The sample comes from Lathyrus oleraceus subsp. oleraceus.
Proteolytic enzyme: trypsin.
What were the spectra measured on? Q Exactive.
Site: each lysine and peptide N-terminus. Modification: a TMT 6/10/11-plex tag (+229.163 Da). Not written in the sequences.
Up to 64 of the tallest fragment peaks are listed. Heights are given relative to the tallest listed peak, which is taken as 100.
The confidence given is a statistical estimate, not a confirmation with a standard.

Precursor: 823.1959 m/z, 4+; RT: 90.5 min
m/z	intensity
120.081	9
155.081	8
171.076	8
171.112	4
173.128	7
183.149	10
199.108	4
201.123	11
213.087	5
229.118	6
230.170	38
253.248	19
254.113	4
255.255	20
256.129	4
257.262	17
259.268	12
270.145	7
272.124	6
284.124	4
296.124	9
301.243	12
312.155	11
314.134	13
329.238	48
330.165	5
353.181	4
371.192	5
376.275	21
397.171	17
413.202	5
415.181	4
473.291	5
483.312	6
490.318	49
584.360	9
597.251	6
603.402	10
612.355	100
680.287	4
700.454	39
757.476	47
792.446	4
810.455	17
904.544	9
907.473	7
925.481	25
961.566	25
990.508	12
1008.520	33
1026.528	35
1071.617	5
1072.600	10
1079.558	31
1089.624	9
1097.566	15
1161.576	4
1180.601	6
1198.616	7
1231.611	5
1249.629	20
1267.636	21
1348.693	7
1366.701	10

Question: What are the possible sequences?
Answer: VPGEPTDTATSVVETVTSTVQGFGPINK
Confidence in the match: confident, 99%

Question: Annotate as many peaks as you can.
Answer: 376.275 is y1 +K; 490.318 is y2 +N; 603.402 is y3 +I; 700.454 is y4 +P; 757.476 is y5 +G; 904.544 is y6 +F; 961.566 is y7 +G; 1089.624 is y8 +Q; 329.238 is b1 +V; 483.312 is b3 +PG; 612.355 is b4 +E; 810.455 is b6 +PT; 925.481 is b7 +D; 1026.528 is b8 +T; 1097.566 is b9 +A; 1198.616 is b10 +T; 473.291 is y2-NH3; 1072.600 is y8-NH3; 792.446 is b6-H2O; 907.473 is b7-H2O; 1008.520 is b8-H2O; 1079.558 is b9-H2O; 1180.601 is b10-H2O; 1267.636 is b11-H2O; 1366.701 is b12-H2O; 301.243 is a1; 584.360 is a4; 155.081 is internal PG; 171.112 is internal PT-CO; 173.128 is internal TV-CO; 199.108 is internal PT; 201.123 is internal TV; 229.118 is internal VE; 284.124 is internal PGE; 296.124 is internal PTD-H2O; 312.155 is internal VET-H2O; 314.134 is internal PTD; 330.165 is internal VET; 415.181 is internal PTDT; 597.251 is internal PGEPTD; 120.081 is F immonium; 230.170 is whole tag